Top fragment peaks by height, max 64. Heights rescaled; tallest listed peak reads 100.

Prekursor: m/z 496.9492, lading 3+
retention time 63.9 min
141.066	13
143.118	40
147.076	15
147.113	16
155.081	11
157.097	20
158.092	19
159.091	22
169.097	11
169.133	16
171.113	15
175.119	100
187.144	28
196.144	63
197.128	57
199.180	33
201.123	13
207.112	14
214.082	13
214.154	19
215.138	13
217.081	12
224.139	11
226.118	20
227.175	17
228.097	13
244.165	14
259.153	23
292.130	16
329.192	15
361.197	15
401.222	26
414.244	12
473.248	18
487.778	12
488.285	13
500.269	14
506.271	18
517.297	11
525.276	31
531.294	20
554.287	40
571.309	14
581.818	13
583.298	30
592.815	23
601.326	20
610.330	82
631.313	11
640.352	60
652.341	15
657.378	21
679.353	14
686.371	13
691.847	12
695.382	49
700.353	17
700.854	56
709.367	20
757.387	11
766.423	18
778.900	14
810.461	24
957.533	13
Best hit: VGIGTSFGLPQTRR, very high
Mods: none; Molecular formula: C65H109N21O19; Calculated monoisotopic mass: 1487.8209 Da; Precursor mass error: +3.3 ppm; Intensity explained: 35%; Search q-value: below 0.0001; Organism: Equus caballus; Neutral mass: 1487.826 Da; Order not shown by the fragments: G8-L9, P10-R13
Peaks accounted for:
157.097 → b(2)
158.092 → y(1)-NH3
175.119 → y(1)
292.130 → int. SFG
329.192 → y(5) 2+
414.244 → y(7) 2+
487.778 → y(8) 2+
531.294 → y(9) 2+
581.818 → y(10) 2+
601.326 → y(11)-H2O 2+
610.330 → y(11) 2+
640.352 → y(5)-NH3
657.378 → y(5)
686.371 → y(13)-H2O 2+
695.382 → y(13) 2+
810.461 → y(7)-NH3
957.533 → y(8)-NH3

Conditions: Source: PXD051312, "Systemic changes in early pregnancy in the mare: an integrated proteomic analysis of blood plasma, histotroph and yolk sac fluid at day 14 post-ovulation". Derived from Equus caballus. Proteolysis: trypsin. Fragmentation: HCD.